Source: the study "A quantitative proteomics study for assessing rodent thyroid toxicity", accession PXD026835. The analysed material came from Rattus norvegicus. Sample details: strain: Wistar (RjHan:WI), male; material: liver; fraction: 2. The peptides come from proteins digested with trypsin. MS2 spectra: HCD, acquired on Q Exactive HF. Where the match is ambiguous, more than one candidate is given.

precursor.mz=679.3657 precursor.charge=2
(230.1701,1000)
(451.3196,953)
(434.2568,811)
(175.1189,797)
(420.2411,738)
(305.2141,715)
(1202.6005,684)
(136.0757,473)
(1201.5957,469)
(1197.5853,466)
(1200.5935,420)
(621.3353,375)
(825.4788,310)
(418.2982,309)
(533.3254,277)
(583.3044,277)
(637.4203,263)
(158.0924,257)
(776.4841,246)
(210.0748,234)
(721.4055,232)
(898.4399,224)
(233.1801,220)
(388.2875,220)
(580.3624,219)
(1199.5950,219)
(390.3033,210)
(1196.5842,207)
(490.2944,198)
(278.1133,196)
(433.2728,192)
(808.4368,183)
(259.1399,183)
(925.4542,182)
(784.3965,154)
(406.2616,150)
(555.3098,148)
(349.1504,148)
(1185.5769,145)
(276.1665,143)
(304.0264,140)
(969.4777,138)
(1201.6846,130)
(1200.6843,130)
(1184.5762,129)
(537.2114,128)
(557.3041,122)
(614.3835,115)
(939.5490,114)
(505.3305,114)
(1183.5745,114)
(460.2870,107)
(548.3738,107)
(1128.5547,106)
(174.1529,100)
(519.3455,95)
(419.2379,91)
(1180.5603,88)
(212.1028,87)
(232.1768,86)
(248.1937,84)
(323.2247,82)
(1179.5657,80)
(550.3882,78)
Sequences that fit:
* (tmtpro)-QGMYNAITR, probability 99%
Modifications: a TMTpro tag on the N-terminus
Molecular formula: C52[13C]7H97N15[15N]2O17S
Theoretical neutral mass: 1356.7145 Da
Share of listed intensity explained: 27%
Bond coverage: 8 of 8
Protein match: Aldo-keto reductase family 7 member A3 (Akr7a3, P38918)
Species: Rattus norvegicus
Measured neutral mass: 1356.717 Da
Order not shown by the fragments: none
Marked peaks: 136.0757 is Imm-Y; 158.0924 is y1-NH3; 175.1189 is y1; 259.1399 is y2-NH3; 276.1665 is y2; 305.2141 is cleaved tag; 349.1504 is int YNA; 433.2728 is b1; 460.2870 is y4; 490.2944 is b2; 557.3041 is y5-NH3; 621.3353 is b3; 784.3965 is b4; 898.4399 is b5; 925.4542 is y8; 969.4777 is b6